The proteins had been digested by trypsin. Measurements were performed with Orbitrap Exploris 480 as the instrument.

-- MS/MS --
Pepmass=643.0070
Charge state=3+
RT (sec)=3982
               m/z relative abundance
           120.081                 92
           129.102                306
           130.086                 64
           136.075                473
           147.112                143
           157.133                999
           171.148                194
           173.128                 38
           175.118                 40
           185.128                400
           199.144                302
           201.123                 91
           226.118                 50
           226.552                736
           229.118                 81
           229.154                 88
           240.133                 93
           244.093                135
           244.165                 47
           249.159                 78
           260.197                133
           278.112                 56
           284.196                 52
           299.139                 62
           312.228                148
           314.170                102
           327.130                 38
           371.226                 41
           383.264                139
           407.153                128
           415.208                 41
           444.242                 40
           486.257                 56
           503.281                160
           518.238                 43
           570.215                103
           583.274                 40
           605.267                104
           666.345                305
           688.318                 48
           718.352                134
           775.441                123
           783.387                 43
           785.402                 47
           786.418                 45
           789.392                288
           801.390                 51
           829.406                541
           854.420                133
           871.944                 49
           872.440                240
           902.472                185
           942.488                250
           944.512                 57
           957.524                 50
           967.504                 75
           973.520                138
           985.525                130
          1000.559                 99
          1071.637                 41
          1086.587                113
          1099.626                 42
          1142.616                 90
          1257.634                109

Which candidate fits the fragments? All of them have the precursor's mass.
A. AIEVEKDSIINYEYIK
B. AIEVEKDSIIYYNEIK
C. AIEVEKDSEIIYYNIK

The answer is B.

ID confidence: high
Peaks accounted for: 157.13: a2, 829.41: y6, 136.08: imm Y, 185.13: b2, 129.10: y1-H2O, 666.35: y5, 942.49: y7, 872.44: b8, 503.28: y4, 147.11: y1, 244.09: int(NE), 260.20: y2, 854.42: b8-H2O, 985.53: b9, 407.15: int(YNE), 1257.63: y10, 570.22: int(YYNE), 314.17: b3, 201.12: int(SI), 1142.62: y9, 229.12: int(EV), 967.50: b9-H2O, 130.09: y1-NH3, 278.11: int(YN), 486.26: y4-NH3, 957.52: a9, 871.94: y14^2+, 785.40: b7, 371.23: y3-H2O, 415.21: y6^2+, 444.24: int(KDSI), 173.13: int(SI-CO)
Likely also present: VVIAIALSC[Carbamidomethyl]NPK (2+), giving 199.14: b2, 244.17: y2, 312.23: b3, 383.26: b4, 518.24: y4, 605.27: y5, 718.35: y6, 789.39: y7, 902.47: y8